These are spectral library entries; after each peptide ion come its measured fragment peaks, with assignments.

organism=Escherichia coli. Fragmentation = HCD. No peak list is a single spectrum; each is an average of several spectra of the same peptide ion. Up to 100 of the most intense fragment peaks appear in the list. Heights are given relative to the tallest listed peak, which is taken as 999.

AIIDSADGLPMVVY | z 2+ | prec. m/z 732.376
101.071 [63]
102.055 [61]
104.053 [136] = immonium M
119.049 [55]
120.081 [269]
123.044 [39]
128.058 [52]
136.076 [971] = immonium Y
136.086 [37]
141.066 [32]
141.102 [245]
145.097 [197]
153.102 [47]
157.133 [890] = a2
165.054 [361]
169.097 [371]
169.133 [48]
171.149 [284] = int(VV-CO)
173.092 [206]
175.119 [219]
182.081 [999] = y1
183.149 [36]
185.128 [758] = b2
185.164 [35]
186.088 [37]
197.128 [45]
199.143 [265] = int(VV)
199.180 [46]
201.105 [232] = int(PM-CO)
201.122 [34] = int(ID-CO)
203.067 [32] = int(DS)
229.100 [733] = int(PM)
229.118 [66] = int(ID)
240.133 [191]
253.191 [108]
281.149 [840] = y2
298.213 [111] = b3
300.171 [114]
301.113 [40]
302.135 [49]
316.148 [40] = int(IDS)
328.168 [725] = int(PMV)
343.172 [37]
355.233 [40]
357.178 [59] = int(ADGL)
369.176 [61]
374.214 [167]
380.216 [36] = y3
387.186 [53] = int(IDSA)
387.270 [52]
399.199 [49]
399.244 [109]
413.241 [96] = b4
417.161 [34]
426.196 [61]
427.241 [241] = int(PMVV)
440.213 [63]
444.208 [51]
477.248 [34]
489.241 [170]
497.233 [102]
500.271 [41] = b5
502.215 [61]
502.293 [36]
512.289 [35]
515.243 [54]
541.220 [105]
543.369 [31]
553.299 [43] = b6-H2O
571.309 [54] = b6
604.268 [236]
608.309 [184] = y5
612.260 [54]
628.332 [38]
630.270 [139]
686.316 [186]
725.348 [192] = b8-H2O
743.357 [492] = b8
751.339 [148]
752.331 [35]
785.381 [255]
828.442 [113] = a9
831.455 [129]
838.427 [195] = b9-H2O
856.441 [483] = b9
857.431 [107] = b9 iso1
886.396 [42]
914.399 [36]
946.494 [216]
953.483 [58] = b10
1016.036 [36]
1024.498 [93]
1059.565 [103]
1066.506 [44]
1082.480 [53]
1084.521 [143] = b11
1137.597 [39]
1256.323 [35]
1277.774 [36]
1290.486 [32]
How sure: 0.99

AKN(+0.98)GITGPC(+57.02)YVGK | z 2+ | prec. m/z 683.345
97.936 [12]
101.071 [51]
101.108 [11] = immonium K
102.055 [31]
110.072 [58]
115.087 [18]
120.081 [12]
129.066 [11]
129.102 [999] = y1-H2O
129.618 [18]
130.086 [44] = y1-NH3
136.076 [99] = immonium Y
139.087 [10]
141.102 [22]
143.118 [14]
147.113 [101] = y1
155.082 [14]
155.118 [27]
159.113 [44]
169.097 [30]
171.113 [15]
173.092 [15]
175.119 [53]
183.113 [40] = b2-NH3
185.165 [17]
186.124 [46] = y2-H2O
187.108 [22] = y2-NH3
199.108 [14]
200.139 [222] = b2
202.082 [138]
204.134 [212] = y2
213.160 [46]
216.098 [208]
218.150 [20]
226.119 [35]
228.134 [16]
244.129 [16]
256.129 [11] = int(TGP)
258.145 [18]
272.125 [32]
283.176 [29]
284.197 [235]
286.140 [20] = int(N(+0.98)GI)
297.156 [31] = b3-H2O
301.154 [28] = int(KN(+0.98)G)
301.187 [651]
303.203 [62] = y3
315.112 [15] = int(GPC(+57.02))
315.166 [83] = b3
329.146 [21]
355.270 [64]
372.188 [21] = b4
383.266 [52]
387.186 [13] = int(N(+0.98)GIT)
400.256 [39]
414.234 [31] = int(KN(+0.98)GI)
421.154 [18] = int(PC(+57.02)Y)
424.219 [14]
442.229 [28]
457.277 [33] = a5
466.266 [38] = y4
471.293 [26]
478.175 [13] = int(GPC(+57.02)Y)
485.273 [44] = b5
518.250 [13]
520.222 [18] = int(PC(+57.02)YV)
533.804 [191]
549.248 [18]
579.223 [20]
586.320 [20] = b6
619.355 [22]
638.819 [14] = y12-H2O++
639.315 [15] = y12-NH3++
647.827 [81] = y12++
650.294 [11]
656.385 [38]
660.279 [15]
674.340 [56] = p-H2O++
678.288 [35]
723.349 [80] = y6
780.371 [158] = y7
785.426 [38]
863.411 [19] = y8-H2O
864.356 [21]
881.418 [248] = y8
900.425 [23] = b9
963.420 [26]
994.500 [39] = y9
1051.524 [132] = y10
1063.489 [37] = b10
1066.600 [159]
1148.536 [28] = y11-H2O
1162.554 [38] = b11
1166.551 [370] = y11
How sure: 0.99